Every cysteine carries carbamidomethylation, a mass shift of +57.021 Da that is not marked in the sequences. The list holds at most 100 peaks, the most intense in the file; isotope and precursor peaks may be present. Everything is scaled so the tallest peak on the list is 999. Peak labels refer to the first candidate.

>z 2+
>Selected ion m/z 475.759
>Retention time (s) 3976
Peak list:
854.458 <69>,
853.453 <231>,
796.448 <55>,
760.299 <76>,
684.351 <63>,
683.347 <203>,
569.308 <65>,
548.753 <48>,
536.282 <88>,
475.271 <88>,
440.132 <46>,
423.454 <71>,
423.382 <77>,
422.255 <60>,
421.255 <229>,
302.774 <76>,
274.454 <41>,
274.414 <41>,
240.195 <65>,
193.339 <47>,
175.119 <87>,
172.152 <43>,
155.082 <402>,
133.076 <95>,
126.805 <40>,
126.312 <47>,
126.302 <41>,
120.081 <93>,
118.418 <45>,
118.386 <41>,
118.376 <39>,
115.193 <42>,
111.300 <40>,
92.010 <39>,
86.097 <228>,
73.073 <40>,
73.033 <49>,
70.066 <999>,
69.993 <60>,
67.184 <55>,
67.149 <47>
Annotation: 175.12 -> y1 +R, 421.26 -> y3 +VF, 536.28 -> y4 +D, 683.35 -> y5 +F, 853.45 -> y7 +GL, 155.08 -> b2 +PG, 70.07 -> Imm-P, 86.10 -> Imm-L/I, 120.08 -> Imm-F, 422.26 -> y3+i, 684.35 -> y5+i, 854.46 -> y7+i
Sequences that fit:
  PGLFDVFR (prob. 0.99)
Modifications: none | Molecular formula: C46H67N11O11 | Share of listed intensity explained: 64% | Bond coverage: 6 of 7 | Protein's organism: Drosophila melanogaster | Precursor neutral mass: 949.503 Da

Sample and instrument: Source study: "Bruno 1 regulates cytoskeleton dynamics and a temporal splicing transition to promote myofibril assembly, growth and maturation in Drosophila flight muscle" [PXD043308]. The sample was taken from Drosophila melanogaster. Sample conditions: material: flight muscle. Cleavage enzyme: trypsin. Fragmentation: HCD; instrument: Q Exactive HF.